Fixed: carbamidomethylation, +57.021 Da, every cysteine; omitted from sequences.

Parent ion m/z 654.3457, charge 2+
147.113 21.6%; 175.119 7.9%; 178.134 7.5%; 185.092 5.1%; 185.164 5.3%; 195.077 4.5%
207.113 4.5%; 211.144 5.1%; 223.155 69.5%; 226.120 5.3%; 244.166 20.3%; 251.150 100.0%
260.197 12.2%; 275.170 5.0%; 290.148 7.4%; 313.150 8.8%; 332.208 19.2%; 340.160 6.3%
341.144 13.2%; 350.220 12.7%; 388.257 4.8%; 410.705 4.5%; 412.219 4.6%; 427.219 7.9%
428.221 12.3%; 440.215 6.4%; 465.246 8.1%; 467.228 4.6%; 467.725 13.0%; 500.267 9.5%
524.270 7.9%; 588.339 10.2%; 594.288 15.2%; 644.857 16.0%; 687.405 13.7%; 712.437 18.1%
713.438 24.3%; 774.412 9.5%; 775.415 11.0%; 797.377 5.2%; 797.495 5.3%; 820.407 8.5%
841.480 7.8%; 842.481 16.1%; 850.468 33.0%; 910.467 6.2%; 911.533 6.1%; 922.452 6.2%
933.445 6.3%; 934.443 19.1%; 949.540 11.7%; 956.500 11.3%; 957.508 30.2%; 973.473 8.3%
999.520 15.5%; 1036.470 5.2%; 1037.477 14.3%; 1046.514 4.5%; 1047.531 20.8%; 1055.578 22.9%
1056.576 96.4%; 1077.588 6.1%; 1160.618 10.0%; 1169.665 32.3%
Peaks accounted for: 147.11 = y1 +K | 275.17 = y3 +GA | 388.26 = y4 +I | 588.34 = y6 +AE | 687.41 = y7 +V | 850.47 = y8 +Y | 949.54 = y9 +V | 1077.59 = y11 +GA | 500.27 = y5-NH3 | 1160.62 = y12-H2O | 341.14 = b4-H2O | 440.22 = b5-H2O
ID: ETGAVYVAEIGAK (prob. 0.99)
Matched intensity: 15% | From protein: NHL repeat-containing protein 3 (NHLRC3, A0A3Q1LRT0) | Protein's organism: Bos taurus | Neutral mass: 1306.677 Da | Order not shown by the fragments: E1-T2, G3-A4, A8-E9, G11-A12
Probable co-eluting peptide: HLVDEPQNLIK, charge 2, m/z 653.36; its peaks: 251.15 = b2 | 260.20 = y2 | 350.22 = b3 | 465.25 = b4 | 594.29 = b5 | 712.44 = y6 | 841.48 = y7 | 933.45 = b8 | 956.50 = y8 | 1055.58 = y9

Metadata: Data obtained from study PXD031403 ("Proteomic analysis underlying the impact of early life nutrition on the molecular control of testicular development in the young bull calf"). Material from Bos taurus was analysed. Protease used: trypsin. Spectra from Q Exactive, fragmentation method HCD.